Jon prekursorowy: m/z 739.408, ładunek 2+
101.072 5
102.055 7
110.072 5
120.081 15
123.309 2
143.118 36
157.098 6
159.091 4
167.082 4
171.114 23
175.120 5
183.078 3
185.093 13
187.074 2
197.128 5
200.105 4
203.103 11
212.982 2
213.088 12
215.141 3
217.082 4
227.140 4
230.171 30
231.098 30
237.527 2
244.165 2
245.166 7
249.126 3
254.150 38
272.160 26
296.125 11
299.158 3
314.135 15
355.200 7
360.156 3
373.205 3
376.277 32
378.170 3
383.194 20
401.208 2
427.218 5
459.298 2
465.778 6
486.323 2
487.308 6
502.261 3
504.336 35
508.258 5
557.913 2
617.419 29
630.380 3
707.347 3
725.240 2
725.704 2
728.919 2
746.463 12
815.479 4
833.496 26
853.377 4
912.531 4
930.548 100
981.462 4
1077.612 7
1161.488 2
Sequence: GLTEFPSELQK(+229.16)
Reliability: near certain
PTMs: a TMT 6/10/11-plex tag on K11
Formula: C64[13C]4H109N14[15N]O21
Calculated monoisotopic mass: 1476.8027 Da
Matched intensity: 86%
Cleavages seen: 9 of 10
Precursor neutral mass: 1476.801 Da
Peak identities:
immonium Q: 101.072
immonium E: 102.055
immonium F: 120.081
a2: 143.118
int. PS-CO: 157.098
int. PS-H2O: 167.082
b2: 171.114
int. PS: 185.093
int. LT-H2O: 197.128
int. TE-CO: 203.103
int. TE-H2O: 213.088
int. LT: 215.141
int. SE: 217.082
tag ion: 230.171
int. TE: 231.098
a3: 244.165
b3-H2O: 254.150
b3: 272.160
int. PSE-H2O: 296.125
int. PSE: 314.135
y1: 376.277
b4-H2O: 383.194
b4: 401.208
int. PSEL: 427.218
y6++: 465.778
y2-H2O: 486.323
y2-NH3: 487.308
y2: 504.336
y3: 617.419
y4: 746.463
y5-H2O: 815.479
y5: 833.496
y6-H2O: 912.531
y6: 930.548
y7: 1077.612

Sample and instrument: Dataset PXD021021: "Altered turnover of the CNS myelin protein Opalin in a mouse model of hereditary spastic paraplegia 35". Sampled organism(s): Mus musculus. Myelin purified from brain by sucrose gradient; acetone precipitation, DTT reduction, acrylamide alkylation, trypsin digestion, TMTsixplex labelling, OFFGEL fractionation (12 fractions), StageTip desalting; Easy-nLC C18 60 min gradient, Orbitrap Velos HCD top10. Recorded for this sample: material: brain myelin; mixed conditions: wild type and FA2H knockout at 6, 13 and 17 months. Digestion was done with trypsin. Instrument for these spectra: LTQ Orbitrap Velos. Multiply charged fragments may be listed at their singly charged m/z, since the data were charge-deconvoluted.